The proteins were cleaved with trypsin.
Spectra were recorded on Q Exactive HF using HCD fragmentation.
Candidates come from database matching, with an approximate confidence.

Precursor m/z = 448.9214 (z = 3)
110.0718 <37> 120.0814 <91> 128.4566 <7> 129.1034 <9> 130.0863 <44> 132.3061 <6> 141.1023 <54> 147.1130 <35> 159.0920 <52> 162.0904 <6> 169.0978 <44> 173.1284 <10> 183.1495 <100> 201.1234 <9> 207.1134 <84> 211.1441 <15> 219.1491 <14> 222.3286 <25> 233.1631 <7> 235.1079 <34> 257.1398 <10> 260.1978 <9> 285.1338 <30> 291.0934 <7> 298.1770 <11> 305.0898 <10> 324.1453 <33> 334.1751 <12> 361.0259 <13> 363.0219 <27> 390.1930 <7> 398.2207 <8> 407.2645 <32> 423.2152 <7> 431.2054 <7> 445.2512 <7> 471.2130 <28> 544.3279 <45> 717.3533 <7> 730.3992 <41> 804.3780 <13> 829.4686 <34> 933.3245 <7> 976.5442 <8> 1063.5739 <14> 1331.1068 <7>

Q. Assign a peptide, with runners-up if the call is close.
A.
- APISFVWHFIK, probability 99%

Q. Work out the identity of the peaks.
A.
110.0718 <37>[H immonium] 120.0814 <91>[F immonium] 128.4566 <7>[?] 129.1034 <9>[y1-H2O+] 130.0863 <44>[y1-NH3+] 132.3061 <6>[?] 141.1023 <54>[a2+] 147.1130 <35>[y1+] 159.0920 <52>[W immonium] 162.0904 <6>[?] 169.0978 <44>[b2+] 173.1284 <10>[internal IS-CO] 183.1495 <100>[internal PI-CO] 201.1234 <9>[internal IS] 207.1134 <84>[internal SF-CO] 211.1441 <15>[internal PI] 219.1491 <14>[?] 222.3286 <25>[?] 233.1631 <7>[?] 235.1079 <34>[internal SF] 257.1398 <10>[internal HF-CO] 260.1978 <9>[y2+] 285.1338 <30>[internal HF] 291.0934 <7>[?] 298.1770 <11>[internal PIS] 305.0898 <10>[?] 324.1453 <33>[internal WH] 334.1751 <12>[internal SFV] 361.0259 <13>[?] 363.0219 <27>[?] 390.1930 <7>[?] 398.2207 <8>[internal HFI] 407.2645 <32>[y3+] 423.2152 <7>[internal VWH] 431.2054 <7>[?] 445.2512 <7>[?] 471.2130 <28>[internal WHF] 544.3279 <45>[y4+] 717.3533 <7>[?] 730.3992 <41>[y5+] 804.3780 <13>[?] 829.4686 <34>[y6+] 933.3245 <7>[?] 976.5442 <8>[y7+] 1063.5739 <14>[y8+] 1331.1068 <7>[?]